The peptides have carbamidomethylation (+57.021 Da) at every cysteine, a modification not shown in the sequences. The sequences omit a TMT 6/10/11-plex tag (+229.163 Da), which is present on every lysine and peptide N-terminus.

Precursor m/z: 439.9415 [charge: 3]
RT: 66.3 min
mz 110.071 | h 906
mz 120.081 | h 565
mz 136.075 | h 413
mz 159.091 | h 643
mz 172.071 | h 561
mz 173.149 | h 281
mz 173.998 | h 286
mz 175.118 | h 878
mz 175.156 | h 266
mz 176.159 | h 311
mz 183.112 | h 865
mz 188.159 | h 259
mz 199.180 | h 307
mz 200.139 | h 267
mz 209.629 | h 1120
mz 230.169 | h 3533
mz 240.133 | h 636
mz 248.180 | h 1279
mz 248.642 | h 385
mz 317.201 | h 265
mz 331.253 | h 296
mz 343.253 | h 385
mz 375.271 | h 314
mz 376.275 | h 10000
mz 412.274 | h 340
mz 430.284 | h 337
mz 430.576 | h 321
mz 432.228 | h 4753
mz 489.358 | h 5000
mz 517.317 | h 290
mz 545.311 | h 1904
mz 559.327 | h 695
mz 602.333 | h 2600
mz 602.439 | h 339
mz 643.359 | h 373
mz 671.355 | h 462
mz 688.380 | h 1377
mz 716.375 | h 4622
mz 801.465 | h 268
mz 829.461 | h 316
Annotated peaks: 376.28 is y1, 489.36 is y2, 602.44 is y3, 317.20 is b1, 432.23 is b2, 545.31 is b3, 602.33 is b4, 716.38 is b5, 829.46 is b6, 517.32 is a3, 688.38 is a5, 801.47 is a6, 172.07 is internal GN, 230.17 is tag ion
Peptide: SDLGNLLK
P(correct): 0.99
Close rivals: n/a
Modified residues: only the fixed ones | Molecular formula: C53[13C]8H106N12[15N]2O17 | Calculated mass: 1316.8069 Da | Precursor mass error: -3.2 ppm | Share of listed intensity explained: 73% | Protein match: UDP-N-acetylglucosamine--peptide N-acetylglucosaminyltransferase 110 kDa subunit (Ogt, Q8CGY8) | Observed mass: 1316.803 Da | Order not fixed by the main ion series: none

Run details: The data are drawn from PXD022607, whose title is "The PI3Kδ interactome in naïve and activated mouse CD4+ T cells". Sample organism: Mus musculus. Protein cleavage by trypsin. Instrument used: Q Exactive Plus. Fragmentation used: HCD.